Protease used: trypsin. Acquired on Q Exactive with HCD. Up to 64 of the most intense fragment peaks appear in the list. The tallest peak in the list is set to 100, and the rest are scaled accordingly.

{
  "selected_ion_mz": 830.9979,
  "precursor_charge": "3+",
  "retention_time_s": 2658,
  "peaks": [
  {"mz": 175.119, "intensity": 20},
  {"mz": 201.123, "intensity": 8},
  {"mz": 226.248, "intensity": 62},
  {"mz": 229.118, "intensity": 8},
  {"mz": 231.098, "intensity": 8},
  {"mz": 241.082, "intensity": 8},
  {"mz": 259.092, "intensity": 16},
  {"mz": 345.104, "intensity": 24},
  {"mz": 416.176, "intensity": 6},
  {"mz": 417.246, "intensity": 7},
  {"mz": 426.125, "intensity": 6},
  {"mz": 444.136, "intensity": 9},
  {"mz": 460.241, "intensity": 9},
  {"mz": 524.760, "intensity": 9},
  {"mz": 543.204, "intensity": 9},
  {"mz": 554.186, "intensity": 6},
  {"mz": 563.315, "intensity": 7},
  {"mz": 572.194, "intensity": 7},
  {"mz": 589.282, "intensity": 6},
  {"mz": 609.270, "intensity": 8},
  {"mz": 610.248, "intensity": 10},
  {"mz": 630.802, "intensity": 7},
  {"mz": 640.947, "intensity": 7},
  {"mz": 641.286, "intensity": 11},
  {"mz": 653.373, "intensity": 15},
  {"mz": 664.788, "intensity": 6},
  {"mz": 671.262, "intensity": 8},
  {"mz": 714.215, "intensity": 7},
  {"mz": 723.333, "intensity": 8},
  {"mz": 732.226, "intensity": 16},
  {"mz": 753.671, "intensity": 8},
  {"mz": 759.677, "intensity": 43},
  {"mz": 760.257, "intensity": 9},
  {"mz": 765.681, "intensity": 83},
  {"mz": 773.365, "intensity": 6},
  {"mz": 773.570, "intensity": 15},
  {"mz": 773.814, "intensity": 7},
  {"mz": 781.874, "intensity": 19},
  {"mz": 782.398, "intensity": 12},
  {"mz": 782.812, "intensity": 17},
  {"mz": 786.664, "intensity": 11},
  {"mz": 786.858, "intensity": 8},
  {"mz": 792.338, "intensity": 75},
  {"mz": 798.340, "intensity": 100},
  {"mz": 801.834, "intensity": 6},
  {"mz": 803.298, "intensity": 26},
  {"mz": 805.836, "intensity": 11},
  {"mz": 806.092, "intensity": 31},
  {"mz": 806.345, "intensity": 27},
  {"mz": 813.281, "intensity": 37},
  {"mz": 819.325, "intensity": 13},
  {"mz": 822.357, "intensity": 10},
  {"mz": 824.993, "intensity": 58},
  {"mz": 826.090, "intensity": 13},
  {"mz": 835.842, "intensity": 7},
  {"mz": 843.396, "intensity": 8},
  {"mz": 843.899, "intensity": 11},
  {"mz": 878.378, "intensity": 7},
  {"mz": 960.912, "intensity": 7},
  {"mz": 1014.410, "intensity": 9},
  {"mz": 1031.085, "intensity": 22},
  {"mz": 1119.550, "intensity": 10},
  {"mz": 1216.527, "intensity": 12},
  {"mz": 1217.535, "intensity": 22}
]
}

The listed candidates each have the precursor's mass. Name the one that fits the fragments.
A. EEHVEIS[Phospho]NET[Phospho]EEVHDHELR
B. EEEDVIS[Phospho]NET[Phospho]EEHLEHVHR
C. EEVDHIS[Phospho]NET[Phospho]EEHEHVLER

C
Matched b and y ion counts: 3 for A, 2 for B and 9 for C.

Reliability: secure
Annotation:
175.119	y1 +R
417.246	y3 +LE
653.373	y5 +HV
460.241	y7 2+ +HE
524.760	y8 2+ +E
589.282	y9 2+ +E
259.092	b2 +EE
610.248	b5 +VDH
723.333	b6 +I
630.802	y10-H3PO4 2+
835.842	y13-H3PO4 2+
960.912	y15-H3PO4 2+
241.082	b2-H2O
231.098	a2
798.340	p-H3PO4 3+
824.993	p-H2O 3+